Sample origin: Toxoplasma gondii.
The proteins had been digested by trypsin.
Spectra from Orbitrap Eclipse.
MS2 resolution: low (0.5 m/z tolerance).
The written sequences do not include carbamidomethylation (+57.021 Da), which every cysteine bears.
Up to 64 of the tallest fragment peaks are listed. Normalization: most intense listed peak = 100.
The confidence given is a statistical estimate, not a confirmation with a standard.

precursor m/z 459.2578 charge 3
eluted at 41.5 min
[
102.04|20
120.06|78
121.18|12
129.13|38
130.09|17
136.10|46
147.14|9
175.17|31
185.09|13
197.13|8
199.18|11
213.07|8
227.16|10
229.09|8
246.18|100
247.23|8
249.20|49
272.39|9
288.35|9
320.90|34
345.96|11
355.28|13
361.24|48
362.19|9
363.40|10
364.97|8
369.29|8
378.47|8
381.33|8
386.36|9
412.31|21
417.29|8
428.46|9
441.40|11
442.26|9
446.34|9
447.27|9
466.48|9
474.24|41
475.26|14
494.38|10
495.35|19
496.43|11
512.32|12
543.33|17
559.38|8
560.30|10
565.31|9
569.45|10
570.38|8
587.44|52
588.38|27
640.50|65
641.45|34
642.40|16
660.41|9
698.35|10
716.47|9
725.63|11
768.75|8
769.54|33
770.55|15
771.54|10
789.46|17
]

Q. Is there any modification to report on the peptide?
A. Yes. To be listed: oxidation on M5.

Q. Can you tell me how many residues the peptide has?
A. Residue count: 12.

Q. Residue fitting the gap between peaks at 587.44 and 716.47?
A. Gap of 129.03 observed, consistent with residue mass 129.04 for glutamate (E).

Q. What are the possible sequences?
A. KLIGM[Oxidation]TELIDAR, 0.99

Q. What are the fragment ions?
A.
| m/z | ion |
|---|---|
| 246.18 | y2 |
| 587.44 | y5 |
| 361.24 | y3 |
| 474.24 | y4 |
| 175.17 | y1 |
| 412.31 | b4 |
| 789.46 | b7 |
| 475.26 | y4 M+1 |
| 355.28 | b3 |
| 362.19 | y3 M+1 |
| 716.47 | y6 |
| 386.36 | b7-H2O^2 |
| 660.41 | b6 |
| 559.38 | b5 |

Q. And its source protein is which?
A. Uncharacterized protein (TGME49_257300, S8GBP5), residues 649 to 660.

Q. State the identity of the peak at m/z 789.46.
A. mz=789.46; ion=b7; description=the first 7 residues (KLIGMTE), charge 1+

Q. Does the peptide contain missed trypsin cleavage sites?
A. missed=1; after K1.

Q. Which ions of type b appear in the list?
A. b3, b4, b5, b6 and b7.